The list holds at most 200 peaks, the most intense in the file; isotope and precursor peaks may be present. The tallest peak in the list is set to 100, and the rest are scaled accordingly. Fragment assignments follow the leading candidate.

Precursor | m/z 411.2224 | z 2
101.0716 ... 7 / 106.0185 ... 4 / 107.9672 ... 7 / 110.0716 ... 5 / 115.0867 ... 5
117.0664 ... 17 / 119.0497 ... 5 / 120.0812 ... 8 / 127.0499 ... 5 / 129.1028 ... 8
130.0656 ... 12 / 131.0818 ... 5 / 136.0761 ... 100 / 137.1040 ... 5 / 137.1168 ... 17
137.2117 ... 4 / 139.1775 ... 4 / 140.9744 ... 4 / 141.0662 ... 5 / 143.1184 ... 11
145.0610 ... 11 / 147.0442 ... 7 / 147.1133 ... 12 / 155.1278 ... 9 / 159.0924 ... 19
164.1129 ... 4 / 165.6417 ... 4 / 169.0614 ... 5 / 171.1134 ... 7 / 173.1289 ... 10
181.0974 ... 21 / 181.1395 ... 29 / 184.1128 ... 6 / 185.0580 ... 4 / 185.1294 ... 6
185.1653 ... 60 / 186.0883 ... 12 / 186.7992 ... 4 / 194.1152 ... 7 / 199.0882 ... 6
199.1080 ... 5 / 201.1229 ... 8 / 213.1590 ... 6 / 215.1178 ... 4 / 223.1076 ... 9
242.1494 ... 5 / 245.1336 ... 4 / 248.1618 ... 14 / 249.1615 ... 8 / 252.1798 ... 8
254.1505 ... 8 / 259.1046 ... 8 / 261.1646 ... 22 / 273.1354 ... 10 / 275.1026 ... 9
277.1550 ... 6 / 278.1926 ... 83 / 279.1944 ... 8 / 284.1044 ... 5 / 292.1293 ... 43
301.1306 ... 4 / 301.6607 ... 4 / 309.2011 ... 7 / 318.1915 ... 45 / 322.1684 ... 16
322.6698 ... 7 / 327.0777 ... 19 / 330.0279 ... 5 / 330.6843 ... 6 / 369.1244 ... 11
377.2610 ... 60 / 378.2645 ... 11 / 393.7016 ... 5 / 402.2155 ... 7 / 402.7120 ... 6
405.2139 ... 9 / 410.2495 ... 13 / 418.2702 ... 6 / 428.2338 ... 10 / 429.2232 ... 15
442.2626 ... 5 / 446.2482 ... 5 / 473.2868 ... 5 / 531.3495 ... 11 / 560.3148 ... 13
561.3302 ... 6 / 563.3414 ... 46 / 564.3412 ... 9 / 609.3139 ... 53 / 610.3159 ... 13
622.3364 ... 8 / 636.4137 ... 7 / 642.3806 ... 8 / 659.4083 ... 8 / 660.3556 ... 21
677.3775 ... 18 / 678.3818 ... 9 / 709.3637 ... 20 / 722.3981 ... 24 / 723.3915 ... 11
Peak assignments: a2 = 117.0664, b2-H2O = 127.0499, b2 = 145.0610, imm. W = 159.0924, y1-NH3 = 164.1129, y1 = 181.1395, b3 = 259.1046, y2-NH3 = 261.1646, y2 = 278.1926, y2 iso1 = 279.1944, y5-NH3 2+ = 330.6843, y3 = 377.2610, y3 iso1 = 378.2645, parent-H2O 2+ = 402.2155, parent-NH3 2+ = 402.7120, y4 = 563.3414, y4 iso1 = 564.3412, y5-NH3 = 660.3556, y5 = 677.3775, y5 iso1 = 678.3818
Potential peptides:
1. GSNWVPR[+6.0201]: 0.98
Mods: a heavy SILAC label on R7
Molecular formula: C30[13C]6H54N12O10
Calculated monoisotopic mass: 820.4287 Da
Precursor error: +1.9 ppm
Protein match: Eukaryotic translation initiation factor 4 gamma 1 (EIF4G1, Q04637)
Position in protein: 987-993
Organism: Homo sapiens
Precursor neutral mass: 820.430 Da
Stretches of unproven order: G1-S2

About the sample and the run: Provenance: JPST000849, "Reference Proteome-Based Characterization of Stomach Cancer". The specimen is from Homo sapiens. Sample details: strain: MKN-74; material: cells; health: stomach cancer; fraction: fraction 7. The digest was prepared with trypsin. The mass spectrometer used was Q Exactive, with HCD as the fragmentation method.